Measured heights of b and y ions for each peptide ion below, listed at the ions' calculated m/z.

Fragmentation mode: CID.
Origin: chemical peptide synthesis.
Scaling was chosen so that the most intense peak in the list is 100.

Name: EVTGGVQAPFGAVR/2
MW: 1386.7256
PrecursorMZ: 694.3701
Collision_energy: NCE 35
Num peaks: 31
229.118 1 b2+
274.187 5 y2+
330.166 2 b3+
345.224 2 y3+
359.206 3 y7++
387.187 1 b4+
402.246 6 y4+
423.235 1 y8++
444.209 5 b5+
472.769 1 y9++
501.280 1 y10++
529.791 2 y11++
543.277 17 b6+
549.314 3 y5+
580.315 37 y12++
629.849 1 y13++
646.367 100 y6+
671.336 18 b7+
717.404 64 y7+
742.373 25 b8+
839.426 1 b9+
845.463 84 y8+
944.531 10 y9+
986.494 3 b10+
1001.553 9 y10+
1043.516 1 b11+
1058.574 14 y11+
1114.553 4 b12+
1159.622 8 y12+
1213.621 6 b13+
1258.690 1 y13+

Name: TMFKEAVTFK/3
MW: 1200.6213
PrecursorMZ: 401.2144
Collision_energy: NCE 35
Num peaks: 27
147.113 1 y1+
198.118 1 y3++
233.095 7 b2+
247.652 1 y4++
254.633 1 b4++
283.171 1 y5++
294.181 1 y2+
319.154 1 b5++
347.692 1 y6++
354.673 2 b6++
380.164 1 b3+
395.229 7 y3+
411.740 1 y7++
454.731 1 b8++
485.274 100 y8++
494.297 3 y4+
508.259 1 b4+
528.265 1 b9++
550.794 10 y9++
565.334 1 y5+
637.301 1 b5+
694.377 2 y6+
708.339 1 b6+
807.407 1 b7+
822.472 1 y7+
908.455 1 b8+
969.540 1 y8+

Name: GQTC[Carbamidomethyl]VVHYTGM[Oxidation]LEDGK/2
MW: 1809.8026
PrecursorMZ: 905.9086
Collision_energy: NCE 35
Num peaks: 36
287.135 1 b3+
319.161 11 y3+
447.166 3 b4+
448.204 8 y4+
473.216 1 b8++
515.232 1 y9++
546.234 8 b5+
552.251 1 b10++
561.288 11 y5+
583.761 3 y10++
625.768 2 b11++
633.295 2 y11++
645.302 11 b6+
682.829 3 y12++
708.323 6 y6+
762.845 22 y13++
765.345 31 y7+
782.361 55 b7+
804.345 13 b14++
813.369 59 y14++
832.856 5 b15++
866.392 50 y8+
945.425 45 b8+
1029.456 68 y9+
1046.472 29 b9+
1103.494 18 b10+
1166.515 100 y10+
1250.529 14 b11+
1265.583 53 y11+
1363.613 16 b12+
1364.651 14 y12+
1492.656 25 b13+
1524.682 3 y13+
1607.683 49 b14+
1625.730 4 y14+
1664.704 4 b15+

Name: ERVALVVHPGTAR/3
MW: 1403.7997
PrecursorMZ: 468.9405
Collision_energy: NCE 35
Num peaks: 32
175.119 2 y1+
193.113 1 b3++
246.156 1 y2+
251.143 13 y5++
285.174 1 b5++
286.151 1 b2+
319.672 11 y6++
334.708 2 b6++
347.204 1 y3+
369.206 2 y7++
384.242 2 b7++
385.219 1 b3+
404.225 8 y4+
418.741 2 y8++
452.772 52 b8++
456.257 2 b4+
475.283 1 y9++
501.278 100 y5+
501.298 100 b9++
510.801 1 y10++
529.809 1 b10++
560.335 3 y11++
569.341 3 b5+
580.333 1 b11++
615.851 1 b12++
638.337 11 y6+
638.386 11 y12++
668.409 12 b6+
737.405 2 y7+
767.477 47 b7+
836.474 1 y8+
904.536 5 b8+

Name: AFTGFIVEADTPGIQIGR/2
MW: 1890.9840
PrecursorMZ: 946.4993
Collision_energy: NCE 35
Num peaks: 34
320.160 1 b3+
345.224 5 y3+
377.182 1 b4+
473.283 16 y4+
514.280 1 y10++
524.250 4 b5+
586.367 1 y5+
628.336 1 y12++
637.334 12 b6+
643.389 3 y6+
736.403 12 b7+
740.441 100 y7+
758.412 2 y14++
837.446 8 y16++
841.489 28 y8+
865.445 14 b8+
910.981 3 y17++
936.483 19 b9+
956.516 25 y9+
1027.553 23 y10+
1051.510 17 b10+
1152.557 57 b11+
1156.596 31 y11+
1249.610 2 b12+
1255.664 28 y12+
1306.631 1 b13+
1368.748 8 y13+
1419.715 15 b14+
1515.817 1 y14+
1547.774 6 b15+
1572.838 1 y15+
1660.858 7 b16+
1673.886 1 y16+
1717.880 2 b17+

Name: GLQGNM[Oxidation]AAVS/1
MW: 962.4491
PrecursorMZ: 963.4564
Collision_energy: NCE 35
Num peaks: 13
299.171 1 b3+
347.193 1 y4+
356.193 1 b4+
470.236 1 b5+
494.228 1 y5+
608.271 1 y6+
617.271 3 b6+
665.292 2 y7+
688.308 6 b7+
759.345 15 b8+
793.351 6 y8+
858.414 100 b9+
906.435 1 y9+

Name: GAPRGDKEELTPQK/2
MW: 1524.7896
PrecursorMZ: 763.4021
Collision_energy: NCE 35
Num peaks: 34
226.119 10 b3+
275.171 2 y2+
372.224 75 y3+
382.220 4 b4+
406.206 1 b8++
422.724 1 y7++
439.241 2 b5+
470.728 1 b9++
473.272 14 y4+
486.772 1 y8++
527.270 1 b10++
544.285 1 y9++
554.268 45 b6+
577.794 6 b11++
586.356 11 y5+
626.320 9 b12++
650.846 1 y11++
682.363 15 b7+
690.349 21 b13++
699.373 60 y12++
715.398 14 y6+
734.891 2 y13++
811.406 15 b8+
844.441 5 y7+
940.448 34 b9+
972.536 29 y8+
1053.532 39 b10+
1087.563 1 y9+
1144.584 7 y10+
1154.580 100 b11+
1251.633 2 b12+
1300.686 1 y11+
1379.691 3 b13+
1397.738 3 y12+

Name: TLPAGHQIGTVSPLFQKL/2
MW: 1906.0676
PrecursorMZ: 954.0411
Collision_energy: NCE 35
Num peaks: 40
312.192 1 b3+
383.229 1 b4+
388.255 2 y3+
438.240 1 b9++
440.250 2 b5+
535.324 5 y4+
538.298 1 b11++
545.319 1 y10++
577.309 2 b6+
601.861 1 y11++
630.341 1 b13++
648.408 1 y5+
665.890 2 y12++
705.368 6 b7+
734.420 4 y13++
745.461 14 y6+
760.417 3 b15++
762.930 3 y14++
798.449 2 y15++
818.452 9 b8+
824.446 10 b16++
832.493 25 y7+
846.975 100 y16++
875.473 3 b9+
888.494 26 b17++
903.517 8 y17++
931.561 27 y8+
976.521 4 b10+
1032.609 4 y9+
1075.589 10 b11+
1089.630 9 y10+
1162.621 10 b12+
1202.714 11 y11+
1330.773 4 y12+
1372.758 4 b14+
1467.832 2 y13+
1519.827 4 b15+
1524.853 1 y14+
1647.885 7 b16+
1692.943 1 y16+

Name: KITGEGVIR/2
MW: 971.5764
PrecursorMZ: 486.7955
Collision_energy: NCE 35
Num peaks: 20
175.119 3 y1+
242.186 8 b2+
265.153 1 b5++
287.171 1 y5++
288.203 2 y2+
343.198 2 b7++
343.234 2 b3+
366.206 1 y7++
387.271 1 y3+
400.255 1 b4+
422.748 1 y8++
444.293 11 y4+
529.298 4 b5+
573.336 3 y5+
586.320 1 b6+
630.357 16 y6+
685.388 2 b7+
731.405 100 y7+
798.472 4 b8+
844.489 43 y8+

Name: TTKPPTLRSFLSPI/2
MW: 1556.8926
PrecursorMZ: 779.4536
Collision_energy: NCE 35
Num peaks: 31
229.155 5 y2+
316.187 5 y3+
331.198 5 b3+
370.221 2 b7++
410.240 1 y7++
428.250 4 b4+
429.271 3 y4+
448.272 2 b8++
517.306 1 y9++
525.303 1 b5+
565.322 7 b10++
576.339 5 y5+
614.358 100 y11++
626.351 6 b6+
663.371 9 y6+
665.380 30 b12++
678.406 48 y12++
713.906 44 b13++
728.930 4 y13++
739.435 9 b7+
819.472 3 y7+
895.536 3 b8+
932.556 2 y8+
982.568 14 b9+
1033.604 3 y9+
1129.636 3 b10+
1130.657 13 y10+
1227.710 84 y11+
1242.720 14 b11+
1329.753 17 b12+
1355.805 2 y12+